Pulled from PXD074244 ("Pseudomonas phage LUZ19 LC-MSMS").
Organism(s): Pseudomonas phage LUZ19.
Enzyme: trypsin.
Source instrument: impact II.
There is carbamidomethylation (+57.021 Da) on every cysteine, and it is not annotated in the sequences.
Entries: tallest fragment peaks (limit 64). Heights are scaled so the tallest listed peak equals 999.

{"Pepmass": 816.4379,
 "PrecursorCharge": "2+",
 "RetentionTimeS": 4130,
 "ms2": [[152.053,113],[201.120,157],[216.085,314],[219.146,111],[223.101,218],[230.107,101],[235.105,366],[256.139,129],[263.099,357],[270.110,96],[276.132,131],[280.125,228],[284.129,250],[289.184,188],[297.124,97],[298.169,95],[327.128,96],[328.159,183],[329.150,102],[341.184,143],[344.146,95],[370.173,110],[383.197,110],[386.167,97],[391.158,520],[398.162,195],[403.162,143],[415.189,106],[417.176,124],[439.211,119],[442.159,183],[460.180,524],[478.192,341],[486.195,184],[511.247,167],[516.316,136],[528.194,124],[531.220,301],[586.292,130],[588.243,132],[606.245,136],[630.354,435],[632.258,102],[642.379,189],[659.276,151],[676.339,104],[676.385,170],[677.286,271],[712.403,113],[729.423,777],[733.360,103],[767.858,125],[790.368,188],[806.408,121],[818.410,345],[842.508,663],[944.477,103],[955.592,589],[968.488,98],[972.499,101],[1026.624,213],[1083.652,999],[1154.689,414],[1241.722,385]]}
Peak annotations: 289.184 is y3, 516.316 is y5, 630.354 is y6, 729.423 is y7, 842.508 is y8, 955.592 is y9, 1026.624 is y10, 1083.652 is y11, 1154.689 is y12, 1241.722 is y13, 263.099 is b2, 391.158 is b3, 478.192 is b4, 606.245 is b6, 677.286 is b7, 790.368 is b8, 201.120 is y2-NH3, 712.403 is y7-NH3, 676.385 is y14-H2O++, 460.180 is b4-H2O, 531.220 is b5-H2O, 588.243 is b6-H2O, 659.276 is b7-H2O, 235.105 is a2, 276.132 is internal FQ, 328.159 is internal VNN
Top hit: DFQSAGALLVNNLAAK 0.99
Chemical formula: C72H118N20O23
Calculated mass: 1630.8679 Da
Mass error: -4.1 ppm
Backbone bonds with an ion: 11 of 15
Taxon: Pseudomonas phage
Precursor neutral mass: 1630.861 Da
Order not fixed by the main ion series: D1-F2, N12-L13, A14-K16